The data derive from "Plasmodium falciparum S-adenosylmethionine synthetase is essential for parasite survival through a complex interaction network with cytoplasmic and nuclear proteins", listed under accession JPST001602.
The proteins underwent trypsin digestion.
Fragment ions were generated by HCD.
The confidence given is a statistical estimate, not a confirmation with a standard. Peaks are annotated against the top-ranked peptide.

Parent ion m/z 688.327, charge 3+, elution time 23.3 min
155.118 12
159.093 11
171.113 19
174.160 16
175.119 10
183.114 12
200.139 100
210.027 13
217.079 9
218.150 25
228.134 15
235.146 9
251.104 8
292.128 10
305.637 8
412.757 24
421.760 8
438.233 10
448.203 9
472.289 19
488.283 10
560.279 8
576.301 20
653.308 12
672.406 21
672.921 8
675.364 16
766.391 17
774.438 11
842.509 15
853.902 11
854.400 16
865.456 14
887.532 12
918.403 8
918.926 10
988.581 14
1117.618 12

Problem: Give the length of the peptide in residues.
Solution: 18 amino acid residues.

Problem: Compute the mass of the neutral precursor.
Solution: First m/z − 1.00728, then × 3: 2061.959 Da.

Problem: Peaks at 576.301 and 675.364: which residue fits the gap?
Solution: A difference of 99.063 is observed; it matches valine (V), residue mass 99.068.

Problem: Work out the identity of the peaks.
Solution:
218.150  y(2) +AK
448.203  y(4) +DD
576.301  y(5) +K
675.364  y(6) +V
774.438  y(7) +V
887.532  y(8) +L
988.581  y(9) +T
1117.618  y(10) +E
853.902  y(15)^2
228.134  b(2) +NI
200.139  a(2)
854.400  y(15)^2 iso1

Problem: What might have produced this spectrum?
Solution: NIETDDEEETLVVKDDAK
Match probability: 0.99
Also possible: nothing close

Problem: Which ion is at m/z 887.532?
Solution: m/z: 887.532 | Ion: y(8) | Description: the last 8 residues (LVVKDDAK), charge 1+

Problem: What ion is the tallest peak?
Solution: The ion observed at m/z 200.139 is a(2). It represents the first 2 residues (NI), charge 1+, minus CO.

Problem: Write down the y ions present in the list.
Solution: y2, y4, y5, y6, y7, y8, y9, y10 and y15.